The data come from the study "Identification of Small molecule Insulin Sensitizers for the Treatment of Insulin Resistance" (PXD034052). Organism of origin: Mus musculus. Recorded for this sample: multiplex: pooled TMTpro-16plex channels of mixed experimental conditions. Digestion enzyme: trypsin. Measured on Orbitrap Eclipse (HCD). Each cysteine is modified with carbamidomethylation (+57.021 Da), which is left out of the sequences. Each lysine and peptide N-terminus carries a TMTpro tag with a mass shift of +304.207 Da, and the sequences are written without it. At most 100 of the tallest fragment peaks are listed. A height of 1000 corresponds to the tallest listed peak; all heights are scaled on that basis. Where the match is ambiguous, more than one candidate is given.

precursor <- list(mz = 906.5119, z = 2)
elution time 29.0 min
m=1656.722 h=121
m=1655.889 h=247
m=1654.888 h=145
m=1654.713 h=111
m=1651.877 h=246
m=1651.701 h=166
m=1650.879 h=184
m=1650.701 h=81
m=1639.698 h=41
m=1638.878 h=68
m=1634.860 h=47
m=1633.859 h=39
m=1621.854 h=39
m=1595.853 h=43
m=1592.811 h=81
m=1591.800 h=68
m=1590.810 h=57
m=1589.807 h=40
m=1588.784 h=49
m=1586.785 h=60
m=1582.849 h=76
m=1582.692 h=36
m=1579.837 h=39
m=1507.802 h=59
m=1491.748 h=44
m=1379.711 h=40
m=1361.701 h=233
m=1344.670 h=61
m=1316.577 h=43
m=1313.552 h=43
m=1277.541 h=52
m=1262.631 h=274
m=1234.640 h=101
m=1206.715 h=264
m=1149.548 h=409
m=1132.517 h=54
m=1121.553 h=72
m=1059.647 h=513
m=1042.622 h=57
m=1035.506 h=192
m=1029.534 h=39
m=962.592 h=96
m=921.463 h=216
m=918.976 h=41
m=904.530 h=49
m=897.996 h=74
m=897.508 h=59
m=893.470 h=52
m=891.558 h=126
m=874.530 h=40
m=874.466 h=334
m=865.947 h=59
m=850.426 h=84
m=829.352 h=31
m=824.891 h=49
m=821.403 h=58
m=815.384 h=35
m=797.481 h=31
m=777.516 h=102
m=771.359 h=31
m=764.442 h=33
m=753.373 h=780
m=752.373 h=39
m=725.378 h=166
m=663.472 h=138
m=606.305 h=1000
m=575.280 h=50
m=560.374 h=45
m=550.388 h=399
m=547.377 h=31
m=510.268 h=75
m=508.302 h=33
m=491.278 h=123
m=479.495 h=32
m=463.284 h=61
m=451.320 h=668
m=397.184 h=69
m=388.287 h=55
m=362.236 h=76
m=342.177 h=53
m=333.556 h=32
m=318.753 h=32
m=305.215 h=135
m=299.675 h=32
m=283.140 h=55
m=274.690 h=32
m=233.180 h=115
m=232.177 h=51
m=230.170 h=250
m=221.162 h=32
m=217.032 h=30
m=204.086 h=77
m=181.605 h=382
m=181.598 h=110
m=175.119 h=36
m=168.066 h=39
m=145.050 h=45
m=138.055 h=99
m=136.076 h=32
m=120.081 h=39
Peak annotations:
  606.305 b3
  753.373 b4
  451.320 y1
  1059.647 y7
  1149.548 b8
  550.388 y2
  1262.631 b9
  1206.715 y8
  1361.701 b10
  921.463 b6
  1035.506 b7
  725.378 a4
  663.472 y3
  305.215 tag ion
  891.558 y5
  491.278 b2
  777.516 y4
  1234.640 a9
  962.592 y6
  850.426 b5
  362.236 b1
  510.268 internal PANNI
  897.996 parent-NH3^2
  1121.553 a8
  397.184 internal PANN
  463.284 a2
  1344.670 b10-NH3
  897.508 parent-H2O^2
  1042.622 y7-NH3
  283.140 internal PAN
  1132.517 b8-NH3
  342.177 internal NNI
  893.470 a6
  874.530 y5-NH3
  120.081 imm(F)
Peptide call: GEDFPANNIVK [confident, 99%]
Modified residues: only the fixed ones | Molecular formula: C69[13C]14H132N16[15N]4O24 | Monoisotopic mass: 1811.0074 Da | Precursor mass error: +1.0 ppm | Observed mass: 1811.009 Da | Order not shown by the fragments: none